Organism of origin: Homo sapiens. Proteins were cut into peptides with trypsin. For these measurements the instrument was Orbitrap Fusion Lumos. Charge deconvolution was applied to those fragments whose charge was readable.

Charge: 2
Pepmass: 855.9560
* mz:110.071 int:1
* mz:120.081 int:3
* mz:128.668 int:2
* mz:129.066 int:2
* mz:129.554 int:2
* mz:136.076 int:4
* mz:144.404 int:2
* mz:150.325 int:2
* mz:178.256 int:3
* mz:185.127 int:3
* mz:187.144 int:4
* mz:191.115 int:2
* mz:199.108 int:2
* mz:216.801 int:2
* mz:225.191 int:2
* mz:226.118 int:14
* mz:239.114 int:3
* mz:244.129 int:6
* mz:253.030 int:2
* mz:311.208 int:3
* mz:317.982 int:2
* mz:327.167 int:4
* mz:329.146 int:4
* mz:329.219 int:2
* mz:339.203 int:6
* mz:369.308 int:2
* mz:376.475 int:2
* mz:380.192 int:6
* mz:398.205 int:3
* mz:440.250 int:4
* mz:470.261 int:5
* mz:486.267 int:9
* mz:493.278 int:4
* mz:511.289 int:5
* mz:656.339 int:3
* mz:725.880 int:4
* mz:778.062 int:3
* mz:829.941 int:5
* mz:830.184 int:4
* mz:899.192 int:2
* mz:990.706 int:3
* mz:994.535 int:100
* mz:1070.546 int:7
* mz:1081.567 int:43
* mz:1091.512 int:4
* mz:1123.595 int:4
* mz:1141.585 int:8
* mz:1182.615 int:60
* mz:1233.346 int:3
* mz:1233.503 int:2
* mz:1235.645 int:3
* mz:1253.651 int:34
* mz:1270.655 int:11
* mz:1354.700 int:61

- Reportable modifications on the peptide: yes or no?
  Yes, as follows: a heavy SILAC label on R17.

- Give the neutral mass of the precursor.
  1709.897 Da [(m/z − 1.00728) × 2].

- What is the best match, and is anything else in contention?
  {"AATITATSPGALWGLDR(+10)": "firm"}

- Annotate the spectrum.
  y1 at 185.127, y4 at 470.261, y5 at 656.339, y9 at 994.535, y10 at 1081.567, y11 at 1182.615, y12 at 1253.651, y13 at 1354.700, b3 at 244.129, y12-H2O at 1235.645, y14-NH3^2 at 725.880, b3-H2O at 226.118, b4-H2O at 339.203, b5-H2O at 440.250, b6-H2O at 511.289, internal-GA at 129.066

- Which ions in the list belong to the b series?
  b3.